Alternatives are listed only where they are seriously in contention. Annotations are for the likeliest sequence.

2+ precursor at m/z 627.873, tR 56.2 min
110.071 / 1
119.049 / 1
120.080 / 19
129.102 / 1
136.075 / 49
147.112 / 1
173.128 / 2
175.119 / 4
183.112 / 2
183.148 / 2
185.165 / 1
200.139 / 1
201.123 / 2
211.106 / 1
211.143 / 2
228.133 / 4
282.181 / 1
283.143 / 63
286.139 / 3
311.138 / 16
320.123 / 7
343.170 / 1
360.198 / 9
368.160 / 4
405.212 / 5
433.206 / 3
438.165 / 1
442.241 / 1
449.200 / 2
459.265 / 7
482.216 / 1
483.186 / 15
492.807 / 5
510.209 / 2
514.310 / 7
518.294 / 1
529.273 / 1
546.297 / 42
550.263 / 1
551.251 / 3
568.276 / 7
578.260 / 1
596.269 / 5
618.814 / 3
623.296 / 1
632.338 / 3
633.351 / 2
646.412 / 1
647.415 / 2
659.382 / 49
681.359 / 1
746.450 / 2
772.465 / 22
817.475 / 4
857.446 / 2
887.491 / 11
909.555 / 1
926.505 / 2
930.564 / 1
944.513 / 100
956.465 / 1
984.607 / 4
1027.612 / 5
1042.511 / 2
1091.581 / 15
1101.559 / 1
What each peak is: y1 +K = 147.112 | y5 = 633.351 | y6 +L = 746.450 | y7 +A = 817.475 | y8 +L = 930.564 | y9 +P = 1027.612 | y9++ = 514.310 | b2 +IN = 228.133 | y1-H2O = 129.102 | b2-NH3 = 211.106 | a2 = 200.139
Peptide: INPLALK[+43.0058]ESVK
Confidence in the match: less likely
Not ruled out: INPLALKESVK[+43.0058] [less likely]

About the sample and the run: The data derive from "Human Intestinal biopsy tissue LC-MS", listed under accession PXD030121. Organism(s): Homo sapiens. Sample details: material: colon biopsy tissue; clinical group: severe ulcerative colitis; treatment: none (no infliximab history). Digestion was done with trypsin. Precursors were fragmented using HCD; instrument: Orbitrap Exploris 480.